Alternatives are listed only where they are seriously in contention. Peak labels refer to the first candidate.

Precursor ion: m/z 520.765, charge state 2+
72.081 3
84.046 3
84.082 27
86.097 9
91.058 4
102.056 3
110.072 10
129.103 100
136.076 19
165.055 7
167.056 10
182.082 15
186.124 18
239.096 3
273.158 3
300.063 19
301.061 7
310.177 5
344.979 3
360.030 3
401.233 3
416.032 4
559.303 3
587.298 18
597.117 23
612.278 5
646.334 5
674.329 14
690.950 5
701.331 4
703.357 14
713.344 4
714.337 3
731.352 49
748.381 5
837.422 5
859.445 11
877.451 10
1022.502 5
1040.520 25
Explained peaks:
| m/z | ion |
|---|---|
| 182.082 | y(1) |
| 310.177 | y(2) |
| 401.233 | b(3) |
| 587.298 | b(5) |
| 674.329 | b(6) |
| 731.352 | b(7) |
| 859.445 | b(8) |
| 713.344 | b(7)-H2O |
| 559.303 | a(5) |
| 646.334 | a(6) |
| 703.357 | a(7) |
| 1040.520 | precursor |
| 273.158 | internal-SGK |
| 84.046 | Imm-E-H2O |
| 84.082 | Imm-K-NH3 |
| 86.097 | Imm-L/I |
| 102.056 | Imm-E |
| 136.076 | Imm-Y |
What it could be:
#1 RIMGESGKY [firm, 99%]
Chemical formula: C44H73N13O14S | Calculated monoisotopic mass: 1039.5121 Da | Bonds covered: 5 of 8 | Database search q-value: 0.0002 | Source protein: Partitioning defective 3 homolog (PARD3, Q8TEW0) | Position in protein: 737-745 | Organism: Homo sapiens

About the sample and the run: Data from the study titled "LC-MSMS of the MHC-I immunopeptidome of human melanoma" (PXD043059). The specimen is from Homo sapiens. Recorded for this sample: extract: MHC class I immunoprecipitated peptides. Data were acquired on peptides that had not been treated with a protease. Acquired on orbitrap.